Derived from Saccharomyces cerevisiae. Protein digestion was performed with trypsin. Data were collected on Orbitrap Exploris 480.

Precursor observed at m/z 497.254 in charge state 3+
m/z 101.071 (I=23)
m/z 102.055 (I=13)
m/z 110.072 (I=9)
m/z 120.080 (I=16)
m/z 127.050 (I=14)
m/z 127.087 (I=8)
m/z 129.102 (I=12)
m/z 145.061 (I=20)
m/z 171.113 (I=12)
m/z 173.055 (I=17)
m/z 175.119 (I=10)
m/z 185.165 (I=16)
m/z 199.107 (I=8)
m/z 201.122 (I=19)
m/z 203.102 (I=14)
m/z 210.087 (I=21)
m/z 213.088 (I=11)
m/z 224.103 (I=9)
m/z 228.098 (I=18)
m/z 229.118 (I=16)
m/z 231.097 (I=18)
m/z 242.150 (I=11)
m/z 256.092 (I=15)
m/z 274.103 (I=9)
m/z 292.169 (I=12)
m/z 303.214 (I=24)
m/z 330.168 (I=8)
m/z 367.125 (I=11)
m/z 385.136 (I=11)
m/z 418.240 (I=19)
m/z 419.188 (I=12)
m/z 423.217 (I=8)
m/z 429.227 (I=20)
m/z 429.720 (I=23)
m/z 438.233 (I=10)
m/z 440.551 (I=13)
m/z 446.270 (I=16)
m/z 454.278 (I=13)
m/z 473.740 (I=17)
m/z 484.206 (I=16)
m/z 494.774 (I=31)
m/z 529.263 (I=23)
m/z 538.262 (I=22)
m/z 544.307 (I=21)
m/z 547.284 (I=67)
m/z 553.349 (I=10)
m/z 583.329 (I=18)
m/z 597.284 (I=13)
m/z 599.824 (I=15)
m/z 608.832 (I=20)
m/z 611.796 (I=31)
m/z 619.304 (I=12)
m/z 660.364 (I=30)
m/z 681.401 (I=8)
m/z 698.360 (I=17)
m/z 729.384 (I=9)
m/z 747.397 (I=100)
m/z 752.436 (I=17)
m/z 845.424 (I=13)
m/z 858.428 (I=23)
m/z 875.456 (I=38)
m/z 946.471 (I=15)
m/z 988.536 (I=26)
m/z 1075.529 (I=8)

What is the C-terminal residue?
The residue is lysine (K).

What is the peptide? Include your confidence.
DGTEVLQSIEDRK 0.99

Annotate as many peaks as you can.
m/z 303.214: y2
m/z 418.240: y3
m/z 547.284: y4
m/z 660.364: y5
m/z 747.397: y6
m/z 875.456: y7
m/z 438.233: y7^2+
m/z 988.536: y8
m/z 494.774: y8^2+
m/z 544.307: y9^2+
m/z 608.832: y10^2+
m/z 173.055: b2
m/z 274.103: b3
m/z 129.102: y1-18
m/z 729.384: y6-18
m/z 858.428: y7-17
m/z 429.227: y7-18^2+
m/z 429.720: y7-17^2+
m/z 599.824: y10-18^2+
m/z 256.092: b3-18
m/z 385.136: b4-18
m/z 484.206: b5-18
m/z 597.284: b6-18
m/z 145.061: a2
m/z 201.122: internal SI
m/z 203.102: internal TE-28
m/z 213.088: internal TE-18
m/z 229.118: internal EV
m/z 231.097: internal TE
m/z 242.150: internal LQ
m/z 330.168: internal TEV
m/z 101.071: Imm-Q
m/z 102.055: Imm-E

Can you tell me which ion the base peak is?
The ion observed at m/z 747.397 is y6. It represents the last 6 residues (SIEDRK), charge 1+.